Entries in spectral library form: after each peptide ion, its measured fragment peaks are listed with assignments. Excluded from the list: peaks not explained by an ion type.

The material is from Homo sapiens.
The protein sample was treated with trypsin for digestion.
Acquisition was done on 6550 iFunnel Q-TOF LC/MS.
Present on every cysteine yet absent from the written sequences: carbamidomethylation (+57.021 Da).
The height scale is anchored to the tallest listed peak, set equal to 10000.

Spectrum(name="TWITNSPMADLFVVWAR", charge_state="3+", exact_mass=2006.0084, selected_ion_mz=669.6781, mass_to_charge=[120.0793,159.0903,260.1368,288.1346,357.1901,432.2330,502.2613,531.3031,616.3090,630.3691,686.3222,777.4310,1117.5111,1230.5609,1304.6865], i=[4299,1808,3259,2747,1959,6030,1688,10000,1881,5918,2365,4937,1544,1938,1635], label=["F immonium","W immonium","a2","b2","int. VWA","y3","b4","y4","b5","y5","b6-NH3","y6","b10","b11","y11"])
Reliability: very strong

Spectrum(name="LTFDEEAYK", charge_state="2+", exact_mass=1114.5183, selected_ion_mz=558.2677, mass_to_charge=[129.1007,147.1115,187.1428,197.1253,215.1368,381.2077,492.7161,549.2596,754.3208,901.3871,1002.4287], i=[2086,2464,5675,2138,7161,2820,1895,5267,2152,10000,2602], label=["y1-H2O","y1","a2","b2-H2O","b2","y3","y8-H2O^2","precursor-H2O^2","y6","y7","y8"])
Reliability: very strong

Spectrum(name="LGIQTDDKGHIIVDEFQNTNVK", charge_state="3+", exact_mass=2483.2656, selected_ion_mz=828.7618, mass_to_charge=[101.0706,110.0707,120.0799,147.1102,171.1124,246.1805,343.1917,533.2665,589.8123,646.3583,743.3533,753.3973,791.0590,817.9195,822.7448,823.0816,850.4336,871.4598,928.9693,979.4823,1037.0179,1065.5173,1092.5164,1094.5001,1193.5740,1306.6588], i=[4037,2200,3657,4516,8134,2076,2117,2474,6788,5188,2024,5604,2009,2377,4759,10000,3937,2236,2339,1955,5213,3151,3596,5941,5736,4892], label=["Q immonium","H immonium","F immonium","y1","b2","y2","y3-NH3","b10^2","b11^2","b12^2","b7","b14^2","y21^3","b15^2","precursor-H2O^3","precursor-NH3^3","y7","b8","y16^2","y8","y18^2","b10","y19-NH3^2","y9","y10","y11"])
Reliability: very strong